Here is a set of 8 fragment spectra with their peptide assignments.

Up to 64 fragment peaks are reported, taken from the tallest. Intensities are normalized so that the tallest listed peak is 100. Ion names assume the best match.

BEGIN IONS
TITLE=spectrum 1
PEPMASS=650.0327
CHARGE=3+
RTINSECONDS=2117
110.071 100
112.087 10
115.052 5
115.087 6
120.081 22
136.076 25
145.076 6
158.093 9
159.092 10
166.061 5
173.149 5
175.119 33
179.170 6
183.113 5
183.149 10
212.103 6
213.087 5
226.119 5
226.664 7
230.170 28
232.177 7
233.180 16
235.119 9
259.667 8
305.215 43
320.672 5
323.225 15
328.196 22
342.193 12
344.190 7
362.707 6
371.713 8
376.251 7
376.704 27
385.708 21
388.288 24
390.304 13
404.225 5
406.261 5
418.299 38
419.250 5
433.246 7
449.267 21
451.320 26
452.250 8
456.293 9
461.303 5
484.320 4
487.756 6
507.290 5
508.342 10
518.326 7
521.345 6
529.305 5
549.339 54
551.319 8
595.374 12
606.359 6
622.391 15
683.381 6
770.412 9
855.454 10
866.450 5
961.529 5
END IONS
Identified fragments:
451.320: y1
508.342: y2
595.374: y3
855.454: y5
449.267: b2
683.381: b4
342.193: b4^2
770.412: b5
385.708: b5^2
376.704: b5-H2O^2
433.246: b6-H2O^2
518.326: a3
110.071: imm. H
305.215: whole tag
Possible peptides:
  (+304.21)-GSPHSLPLMESGK(+304.21) [confident, 99%]
Precursor neutral mass: 1947.076 Da

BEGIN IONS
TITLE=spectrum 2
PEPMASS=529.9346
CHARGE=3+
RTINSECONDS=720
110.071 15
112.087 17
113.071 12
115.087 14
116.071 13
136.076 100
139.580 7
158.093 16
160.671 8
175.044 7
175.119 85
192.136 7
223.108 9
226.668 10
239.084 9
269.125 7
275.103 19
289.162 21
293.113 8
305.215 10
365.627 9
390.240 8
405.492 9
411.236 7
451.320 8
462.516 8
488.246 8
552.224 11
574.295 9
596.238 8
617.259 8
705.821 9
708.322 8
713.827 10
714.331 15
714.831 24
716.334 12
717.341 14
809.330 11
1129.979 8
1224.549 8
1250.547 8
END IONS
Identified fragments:
175.119: y1
390.240: y4^2
293.113: b2
552.224: b4
809.330: b6
158.093: y1-NH3
275.103: b2-H2O
112.087: imm. R-NH3
136.076: imm. Y
305.215: whole tag
Possible peptides:
  (+42.01)-SYCRQEGK(+304.21)DR [probable, 90%]
Precursor neutral mass: 1586.782 Da

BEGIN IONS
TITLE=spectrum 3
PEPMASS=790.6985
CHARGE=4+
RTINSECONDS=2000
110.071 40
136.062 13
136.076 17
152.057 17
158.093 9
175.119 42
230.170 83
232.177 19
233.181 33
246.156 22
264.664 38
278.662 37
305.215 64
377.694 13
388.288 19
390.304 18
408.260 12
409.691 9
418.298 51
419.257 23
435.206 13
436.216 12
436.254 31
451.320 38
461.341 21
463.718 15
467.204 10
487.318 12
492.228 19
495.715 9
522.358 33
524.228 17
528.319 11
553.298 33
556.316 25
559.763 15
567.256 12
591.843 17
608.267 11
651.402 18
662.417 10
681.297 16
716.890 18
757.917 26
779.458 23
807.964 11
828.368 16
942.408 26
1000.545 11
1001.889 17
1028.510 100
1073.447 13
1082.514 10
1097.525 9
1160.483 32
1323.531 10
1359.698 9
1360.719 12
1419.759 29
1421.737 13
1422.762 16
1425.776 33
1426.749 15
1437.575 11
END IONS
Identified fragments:
451.320: y1
522.358: y2
651.402: y3
779.458: y4
807.964: y10^2
436.254: b1
591.843: b5^2
716.890: b7^2
408.260: a1
136.076: imm. Y
305.215: whole tag
Possible peptides:
  (+304.21)-MGQK(+304.21)EYSIGTGSTK(+304.21)QEAK(+304.21) [probable, 90%]
Precursor neutral mass: 3158.765 Da

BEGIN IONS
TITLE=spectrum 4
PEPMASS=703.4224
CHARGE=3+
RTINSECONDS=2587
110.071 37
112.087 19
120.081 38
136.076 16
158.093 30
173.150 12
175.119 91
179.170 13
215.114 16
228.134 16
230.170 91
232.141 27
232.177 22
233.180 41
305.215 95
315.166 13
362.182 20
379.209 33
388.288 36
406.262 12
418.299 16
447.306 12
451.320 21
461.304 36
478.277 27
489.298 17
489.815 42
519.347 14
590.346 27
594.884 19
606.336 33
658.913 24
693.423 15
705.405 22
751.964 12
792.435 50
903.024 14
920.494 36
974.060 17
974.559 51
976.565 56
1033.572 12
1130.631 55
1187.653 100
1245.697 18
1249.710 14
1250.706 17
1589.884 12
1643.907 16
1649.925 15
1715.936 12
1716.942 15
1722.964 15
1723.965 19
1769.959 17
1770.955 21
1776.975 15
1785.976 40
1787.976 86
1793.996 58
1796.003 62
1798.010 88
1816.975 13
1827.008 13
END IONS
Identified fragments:
175.119: y1
232.141: y2
379.209: y3
478.277: y4
606.336: y5
705.405: y6
792.435: y7
920.494: y8
1033.572: y9
1130.631: y10
1187.653: y11
489.298: b2
461.304: b3^2
489.815: b4^2
594.884: b6^2
658.913: b7^2
751.964: b9^2
158.093: y1-NH3
215.114: y2-NH3
362.182: y3-NH3
693.423: b8-H2O^2
315.166: internal QSV
112.087: imm. R-NH3
120.081: imm. F
305.215: whole tag
Possible peptides:
  (+304.21)-PSK(+304.21)GPLQSVQVFGR [confident, 99%]
Precursor neutral mass: 2107.245 Da

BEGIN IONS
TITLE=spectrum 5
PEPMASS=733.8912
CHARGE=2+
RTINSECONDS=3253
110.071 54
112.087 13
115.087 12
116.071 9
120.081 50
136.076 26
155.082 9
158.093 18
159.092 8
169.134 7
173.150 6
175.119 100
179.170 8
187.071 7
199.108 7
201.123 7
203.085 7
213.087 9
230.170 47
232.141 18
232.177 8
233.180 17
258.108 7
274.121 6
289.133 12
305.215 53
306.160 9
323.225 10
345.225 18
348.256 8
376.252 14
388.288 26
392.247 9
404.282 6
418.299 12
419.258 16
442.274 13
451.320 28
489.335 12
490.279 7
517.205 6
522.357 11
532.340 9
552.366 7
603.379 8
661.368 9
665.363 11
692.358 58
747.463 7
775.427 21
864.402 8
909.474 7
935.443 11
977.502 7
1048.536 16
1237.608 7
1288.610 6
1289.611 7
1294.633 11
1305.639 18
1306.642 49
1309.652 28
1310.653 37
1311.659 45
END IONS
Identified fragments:
175.119: y1
306.160: y2
490.279: y4
692.358: y6
864.402: y8
935.443: y9
419.258: b1
532.340: b2
603.379: b3
775.427: b5
977.502: b7
1048.536: b8
158.093: y1-NH3
289.133: y2-NH3
274.121: internal VCA
112.087: imm. R-NH3
305.215: whole tag
Possible peptides:
  (+304.21)-NLAGDVCAIMR [confident, 99%]
Precursor neutral mass: 1465.768 Da

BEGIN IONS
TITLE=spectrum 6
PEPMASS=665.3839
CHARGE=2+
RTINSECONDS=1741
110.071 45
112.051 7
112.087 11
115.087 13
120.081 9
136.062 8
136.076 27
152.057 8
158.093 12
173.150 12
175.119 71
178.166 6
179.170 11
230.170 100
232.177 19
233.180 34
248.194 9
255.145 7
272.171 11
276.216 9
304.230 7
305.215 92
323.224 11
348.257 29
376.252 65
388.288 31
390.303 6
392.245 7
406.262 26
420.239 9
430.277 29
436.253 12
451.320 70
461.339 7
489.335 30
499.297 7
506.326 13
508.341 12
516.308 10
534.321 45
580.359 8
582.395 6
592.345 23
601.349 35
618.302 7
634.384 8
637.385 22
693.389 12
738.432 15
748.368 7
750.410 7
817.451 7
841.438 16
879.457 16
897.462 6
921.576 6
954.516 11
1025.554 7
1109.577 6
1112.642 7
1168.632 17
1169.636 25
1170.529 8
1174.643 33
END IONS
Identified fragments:
451.320: y1
580.359: y2
637.385: y3
738.432: y4
841.438: y5
954.516: y6
376.252: b1
489.335: b2
592.345: b3
693.389: b4
750.410: b5
879.457: b6
348.257: a1
461.339: a2
305.215: whole tag
Possible peptides:
  (+304.21)-ALCTGEK(+304.21) [confident, 98%]
Precursor neutral mass: 1328.753 Da

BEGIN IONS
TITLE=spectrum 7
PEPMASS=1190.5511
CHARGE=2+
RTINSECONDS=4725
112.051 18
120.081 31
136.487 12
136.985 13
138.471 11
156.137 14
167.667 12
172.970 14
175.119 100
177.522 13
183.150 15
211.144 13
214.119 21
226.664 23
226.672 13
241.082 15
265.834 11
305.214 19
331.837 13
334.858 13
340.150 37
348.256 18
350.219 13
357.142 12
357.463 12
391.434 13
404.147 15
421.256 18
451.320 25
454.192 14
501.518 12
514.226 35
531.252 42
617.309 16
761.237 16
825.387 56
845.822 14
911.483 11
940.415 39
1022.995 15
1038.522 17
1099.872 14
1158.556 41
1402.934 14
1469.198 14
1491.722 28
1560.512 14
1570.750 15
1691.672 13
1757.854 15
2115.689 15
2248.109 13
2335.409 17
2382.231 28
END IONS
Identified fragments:
175.119: y1
531.252: y5
825.387: y7
940.415: y8
1038.522: y18^2
404.147: b3
514.226: y5-NH3
241.082: b2-CH4SO
340.150: b3-CH4SO
454.192: b4-CH4SO
1491.722: b13-CH4SO
1158.556: precursor-CH4SO^2
357.142: internal PGSD
120.081: imm. F
Possible peptides:
  (+42.01)-M(+15.99)DVNIAPLRAWDDFFPGSDR [probable, 90%]
Precursor neutral mass: 2379.088 Da

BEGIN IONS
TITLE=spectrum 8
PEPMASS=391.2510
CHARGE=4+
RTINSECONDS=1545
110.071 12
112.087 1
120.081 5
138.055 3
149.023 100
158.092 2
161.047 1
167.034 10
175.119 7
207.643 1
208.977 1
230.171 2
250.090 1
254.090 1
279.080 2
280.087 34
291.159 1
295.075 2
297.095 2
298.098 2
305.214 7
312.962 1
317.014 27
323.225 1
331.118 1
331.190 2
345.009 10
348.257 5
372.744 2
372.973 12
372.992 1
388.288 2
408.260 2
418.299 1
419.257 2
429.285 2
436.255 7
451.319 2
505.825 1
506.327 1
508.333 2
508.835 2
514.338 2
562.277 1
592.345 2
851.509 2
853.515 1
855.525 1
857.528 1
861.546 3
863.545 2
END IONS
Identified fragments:
451.319: y1
372.744: y3^2
429.285: y4^2
514.338: y6^2
436.255: b1
592.345: b3
505.825: y6-NH3^2
408.260: a1
110.071: imm. H
112.087: imm. R-NH3
305.214: whole tag
506.327: y6-NH3^2 13C
Possible peptides:
  (+304.21)-MVGIIHRK(+304.21) [probable, 90%]
Precursor neutral mass: 1560.975 Da

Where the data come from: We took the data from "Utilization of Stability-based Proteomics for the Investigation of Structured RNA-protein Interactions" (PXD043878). Organism: Homo sapiens. Sample conditions: strain: LNCaP; material: nuclear lysate. Digestion protease: trypsin. These are HCD spectra acquired on Orbitrap Exploris 480.